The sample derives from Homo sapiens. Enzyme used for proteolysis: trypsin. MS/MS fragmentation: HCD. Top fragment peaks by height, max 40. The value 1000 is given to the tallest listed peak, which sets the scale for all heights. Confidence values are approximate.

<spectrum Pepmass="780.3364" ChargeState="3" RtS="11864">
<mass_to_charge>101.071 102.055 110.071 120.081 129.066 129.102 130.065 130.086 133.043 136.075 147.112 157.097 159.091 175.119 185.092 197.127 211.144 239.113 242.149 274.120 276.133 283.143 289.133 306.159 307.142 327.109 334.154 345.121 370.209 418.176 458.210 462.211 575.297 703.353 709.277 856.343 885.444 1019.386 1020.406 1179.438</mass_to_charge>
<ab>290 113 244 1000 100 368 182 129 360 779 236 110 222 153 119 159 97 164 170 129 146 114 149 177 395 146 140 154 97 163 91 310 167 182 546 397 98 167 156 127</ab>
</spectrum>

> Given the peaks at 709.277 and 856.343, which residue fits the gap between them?
It works out to 147.066, which fits phenylalanine (F) (residue mass 147.068).

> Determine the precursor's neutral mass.
Evaluating 3 × (m/z − 1.00728) gives 2337.987 Da.

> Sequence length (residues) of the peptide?
18 residues long.

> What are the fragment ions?
y1 +K = 147.112, y2 +C(+57.02) = 307.142, y6 = 709.277, y7 +F = 856.343, y9 +C(+57.02)Y = 1179.438, b2 +WF = 334.154, b3 +Q = 462.211, b4 +L = 575.297, b5 +Q = 703.353, y1-H2O = 129.102, y1-NH3 = 130.086, y2-H2O = 289.133, y3-H2O = 418.176, a2 = 306.159, internal PS-CO = 157.097, internal PS = 185.092, internal QL = 242.149, internal C(+57.02)L = 274.120, internal FQ = 276.133, internal PSC(+57.02)-H2O = 327.109, internal PSC(+57.02) = 345.121, internal QLQ = 370.209, immonium Q = 101.071, immonium E = 102.055, immonium F = 120.081, immonium C(cam) = 133.043, immonium Y = 136.075, immonium W = 159.091

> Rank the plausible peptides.
WFQLQPSC(+57.02)LC(+57.02)YFGSEEC(+57.02)K [0.99]

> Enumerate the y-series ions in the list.
y1, y2, y6, y7 and y9.

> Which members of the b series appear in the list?
b2, b3, b4 and b5.